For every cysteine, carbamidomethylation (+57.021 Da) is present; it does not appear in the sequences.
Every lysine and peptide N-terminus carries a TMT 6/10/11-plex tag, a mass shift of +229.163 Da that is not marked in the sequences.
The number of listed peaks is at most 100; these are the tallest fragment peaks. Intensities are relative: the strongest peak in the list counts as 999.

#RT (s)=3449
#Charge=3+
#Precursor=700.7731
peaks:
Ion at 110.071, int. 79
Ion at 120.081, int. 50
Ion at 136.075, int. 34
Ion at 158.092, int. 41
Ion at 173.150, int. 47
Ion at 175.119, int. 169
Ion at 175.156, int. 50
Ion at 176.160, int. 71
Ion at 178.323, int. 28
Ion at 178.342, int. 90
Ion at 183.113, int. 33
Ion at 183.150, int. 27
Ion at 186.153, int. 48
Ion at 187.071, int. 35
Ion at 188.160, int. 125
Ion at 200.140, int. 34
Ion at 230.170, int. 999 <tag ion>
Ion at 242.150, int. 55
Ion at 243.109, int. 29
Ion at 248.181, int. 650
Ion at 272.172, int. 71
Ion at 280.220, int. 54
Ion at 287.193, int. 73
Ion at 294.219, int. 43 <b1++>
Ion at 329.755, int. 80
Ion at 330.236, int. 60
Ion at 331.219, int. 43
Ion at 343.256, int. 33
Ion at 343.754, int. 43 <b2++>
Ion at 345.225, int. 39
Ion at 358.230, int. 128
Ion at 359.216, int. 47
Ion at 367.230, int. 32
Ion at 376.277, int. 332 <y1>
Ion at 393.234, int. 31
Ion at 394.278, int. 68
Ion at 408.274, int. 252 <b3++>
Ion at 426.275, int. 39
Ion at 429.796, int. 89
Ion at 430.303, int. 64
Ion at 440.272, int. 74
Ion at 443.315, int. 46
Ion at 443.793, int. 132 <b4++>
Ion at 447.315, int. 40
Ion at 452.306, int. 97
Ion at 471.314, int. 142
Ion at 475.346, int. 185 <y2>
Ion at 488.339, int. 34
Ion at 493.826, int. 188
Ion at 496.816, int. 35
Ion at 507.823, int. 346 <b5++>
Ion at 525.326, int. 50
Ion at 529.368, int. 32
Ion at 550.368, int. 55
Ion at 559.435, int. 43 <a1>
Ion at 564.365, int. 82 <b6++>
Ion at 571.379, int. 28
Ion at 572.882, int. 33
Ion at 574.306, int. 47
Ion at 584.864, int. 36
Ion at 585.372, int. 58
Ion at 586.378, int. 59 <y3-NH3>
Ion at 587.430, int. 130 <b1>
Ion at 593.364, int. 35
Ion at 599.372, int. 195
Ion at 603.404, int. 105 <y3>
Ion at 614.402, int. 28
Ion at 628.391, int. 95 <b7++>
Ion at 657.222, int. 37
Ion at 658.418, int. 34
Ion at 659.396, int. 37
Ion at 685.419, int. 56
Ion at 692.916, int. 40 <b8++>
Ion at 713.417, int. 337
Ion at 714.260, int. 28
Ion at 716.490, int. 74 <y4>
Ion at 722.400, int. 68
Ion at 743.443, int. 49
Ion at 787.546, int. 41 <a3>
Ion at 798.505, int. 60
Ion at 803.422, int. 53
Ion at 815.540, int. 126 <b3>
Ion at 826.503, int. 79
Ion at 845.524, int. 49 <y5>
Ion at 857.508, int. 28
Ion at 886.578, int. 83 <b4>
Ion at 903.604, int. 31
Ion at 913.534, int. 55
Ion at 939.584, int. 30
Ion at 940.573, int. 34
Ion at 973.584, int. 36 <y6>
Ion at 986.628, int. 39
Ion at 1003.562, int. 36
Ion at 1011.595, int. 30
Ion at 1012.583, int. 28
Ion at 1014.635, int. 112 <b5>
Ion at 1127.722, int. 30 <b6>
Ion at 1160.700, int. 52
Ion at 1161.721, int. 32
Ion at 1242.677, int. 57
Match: KVEAQLQELQVK
Certainty: 0.99
Modified residues: only the fixed ones | Calculated mass: 2099.2923 Da | Precursor error: +2.5 ppm | Share of listed intensity explained: 40% | Cleavages seen: 11 of 11 | Observed mass: 2099.297 Da | Residues the ladder does not order: none

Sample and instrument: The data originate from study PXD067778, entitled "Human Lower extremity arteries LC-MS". The sample was sourced from Homo sapiens. Sample conditions: material: lower extremity artery. Digestion was done with trypsin. Acquisition details: instrument TripleTOF 5600, fragmentation HCD.